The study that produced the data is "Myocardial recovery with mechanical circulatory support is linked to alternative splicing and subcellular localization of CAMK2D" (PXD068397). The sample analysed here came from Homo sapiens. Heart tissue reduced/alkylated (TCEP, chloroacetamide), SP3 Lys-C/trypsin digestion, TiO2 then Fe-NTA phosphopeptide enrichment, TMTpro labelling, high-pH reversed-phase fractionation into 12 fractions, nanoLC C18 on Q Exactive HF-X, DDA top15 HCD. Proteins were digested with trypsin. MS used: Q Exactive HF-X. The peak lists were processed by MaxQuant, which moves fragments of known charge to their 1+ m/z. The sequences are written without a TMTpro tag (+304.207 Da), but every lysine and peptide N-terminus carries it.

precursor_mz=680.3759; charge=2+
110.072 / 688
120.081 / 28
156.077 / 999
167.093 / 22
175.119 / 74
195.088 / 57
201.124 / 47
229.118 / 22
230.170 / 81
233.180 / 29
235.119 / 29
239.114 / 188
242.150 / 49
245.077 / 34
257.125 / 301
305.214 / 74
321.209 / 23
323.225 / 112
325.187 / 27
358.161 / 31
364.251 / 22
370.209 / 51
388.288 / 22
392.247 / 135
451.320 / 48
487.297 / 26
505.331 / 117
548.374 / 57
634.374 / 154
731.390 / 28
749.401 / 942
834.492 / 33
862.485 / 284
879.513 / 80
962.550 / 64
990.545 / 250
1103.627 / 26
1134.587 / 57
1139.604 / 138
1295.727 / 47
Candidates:
1. SLEDLQLTH [0.99]
Matched intensity: 83%; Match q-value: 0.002; Organism: Homo sapiens; Stretches of unproven order: none
Matched peaks:
110.072 / 688 immonium H
120.081 / 28 unassigned
156.077 / 999 y1
167.093 / 22 unassigned
175.119 / 74 unassigned
195.088 / 57 unassigned
201.124 / 47 DL-CO internal
229.118 / 22 DL internal
230.170 / 81 unassigned
233.180 / 29 unassigned
235.119 / 29 unassigned
239.114 / 188 y2-H2O
242.150 / 49 LQ internal
245.077 / 34 ED internal
257.125 / 301 y2
305.214 / 74 intact tag
321.209 / 23 unassigned
323.225 / 112 unassigned
325.187 / 27 unassigned
358.161 / 31 LED internal
364.251 / 22 a1
370.209 / 51 y3
388.288 / 22 unassigned
392.247 / 135 b1
451.320 / 48 unassigned
487.297 / 26 unassigned
505.331 / 117 b2
548.374 / 57 unassigned
634.374 / 154 b3
731.390 / 28 b4-H2O
749.401 / 942 b4
834.492 / 33 a5
862.485 / 284 b5
879.513 / 80 unassigned
962.550 / 64 a6
990.545 / 250 b6
1103.627 / 26 b7
1134.587 / 57 unassigned
1139.604 / 138 unassigned
1295.727 / 47 unassigned